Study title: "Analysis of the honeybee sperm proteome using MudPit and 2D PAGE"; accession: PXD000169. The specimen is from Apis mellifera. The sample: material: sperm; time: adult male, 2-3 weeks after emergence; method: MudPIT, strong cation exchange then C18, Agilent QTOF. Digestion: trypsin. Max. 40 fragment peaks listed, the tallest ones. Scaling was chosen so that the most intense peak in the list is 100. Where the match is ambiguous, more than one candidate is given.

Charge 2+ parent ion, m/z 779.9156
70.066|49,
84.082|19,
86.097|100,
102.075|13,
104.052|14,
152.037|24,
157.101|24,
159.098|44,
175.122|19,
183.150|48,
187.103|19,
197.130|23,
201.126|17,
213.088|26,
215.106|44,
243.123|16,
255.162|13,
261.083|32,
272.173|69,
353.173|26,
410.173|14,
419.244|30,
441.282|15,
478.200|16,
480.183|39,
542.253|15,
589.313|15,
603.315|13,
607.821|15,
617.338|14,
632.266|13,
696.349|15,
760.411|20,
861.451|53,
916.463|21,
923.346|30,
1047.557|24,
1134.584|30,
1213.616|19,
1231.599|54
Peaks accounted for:
ion	m/z
y1+ +R	175.122
y2+ +P	272.173
y3+ +F	419.244
y6+ +NNI	760.411
y7+ +T	861.451
y8+ +W	1047.557
y9+ +S	1134.584
y10+ +P	1231.599
y10-H2O+	1213.616
y10-NH3++	607.821
b2-H2O+	197.130
imm(P)	70.066
imm(L/I)	86.097
Likeliest peptide: LTLPSWTNNIFPR (confidence 0.90)
Mass error: -8.8 ppm; Explained intensity: 46%; Bonds covered: 8 of 12; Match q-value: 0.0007; Specificity: one end was not made by the enzyme